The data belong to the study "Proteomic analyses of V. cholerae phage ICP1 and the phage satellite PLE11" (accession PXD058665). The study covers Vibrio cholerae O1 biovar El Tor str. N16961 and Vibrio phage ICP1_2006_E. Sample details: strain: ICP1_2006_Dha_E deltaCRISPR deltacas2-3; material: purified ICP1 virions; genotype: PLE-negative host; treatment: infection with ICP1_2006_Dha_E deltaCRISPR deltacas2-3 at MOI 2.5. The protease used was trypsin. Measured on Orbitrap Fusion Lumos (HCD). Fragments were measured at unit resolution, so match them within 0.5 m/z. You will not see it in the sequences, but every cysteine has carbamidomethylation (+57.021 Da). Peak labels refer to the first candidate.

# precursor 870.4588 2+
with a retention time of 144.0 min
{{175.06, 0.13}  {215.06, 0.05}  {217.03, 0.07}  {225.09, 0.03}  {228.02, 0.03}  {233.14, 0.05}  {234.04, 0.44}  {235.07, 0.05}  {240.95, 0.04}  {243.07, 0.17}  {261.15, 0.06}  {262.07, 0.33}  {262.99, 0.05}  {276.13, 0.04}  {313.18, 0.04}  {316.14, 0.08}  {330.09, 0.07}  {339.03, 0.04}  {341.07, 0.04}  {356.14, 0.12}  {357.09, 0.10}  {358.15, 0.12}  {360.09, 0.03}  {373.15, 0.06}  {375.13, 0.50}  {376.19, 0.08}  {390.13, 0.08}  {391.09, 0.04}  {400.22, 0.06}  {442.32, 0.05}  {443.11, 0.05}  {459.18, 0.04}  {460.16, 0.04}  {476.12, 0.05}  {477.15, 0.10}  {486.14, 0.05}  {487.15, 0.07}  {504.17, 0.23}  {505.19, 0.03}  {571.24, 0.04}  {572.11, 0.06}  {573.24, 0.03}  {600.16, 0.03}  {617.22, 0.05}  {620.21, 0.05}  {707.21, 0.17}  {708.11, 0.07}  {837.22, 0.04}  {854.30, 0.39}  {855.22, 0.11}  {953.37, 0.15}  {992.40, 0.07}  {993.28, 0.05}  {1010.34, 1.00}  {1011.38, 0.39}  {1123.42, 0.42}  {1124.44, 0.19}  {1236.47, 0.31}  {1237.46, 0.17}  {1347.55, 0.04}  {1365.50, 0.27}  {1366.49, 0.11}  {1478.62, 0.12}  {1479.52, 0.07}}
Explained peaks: [(175.06, "y1"), (234.04, "a2"), (262.07, "b2"), (276.13, "y2"), (358.15, "b3-NH3"), (373.15, "y3-NH3"), (375.13, "b3"), (376.19, "b3+i"), (390.13, "y3"), (459.18, "y4-H2O"), (460.16, "y4-NH3"), (476.12, "a4"), (477.15, "y4"), (486.14, "b4-H2O"), (487.15, "b4-NH3"), (504.17, "b4"), (505.19, "b4+i"), (600.16, "b5-NH3"), (617.22, "b5"), (620.21, "y5"), (707.21, "y6"), (708.11, "y6+i"), (837.22, "y7-NH3"), (854.30, "y7"), (855.22, "y7+i"), (953.37, "y8"), (992.40, "y9-H2O"), (1010.34, "y9"), (1011.38, "y9+i"), (1123.42, "y10"), (1124.44, "y10+i"), (1236.47, "y11"), (1237.46, "y11+i"), (1347.55, "y12-H2O"), (1365.50, "y12"), (1366.49, "y12+i"), (1478.62, "y13"), (1479.52, "y13+i")]
Best hit: NFLELLGVFSE(me)SNTR (prob. 0.90)
PTMs: methylation on E11
Chemical formula: C78H122N20O25
Cleavages seen: 13 of 14
Protein match: Putative major head protein (ORF122, F1D1E5)
Position in protein: 24-38
Neutral mass: 1738.903 Da
Order not shown by the fragments: N1-F2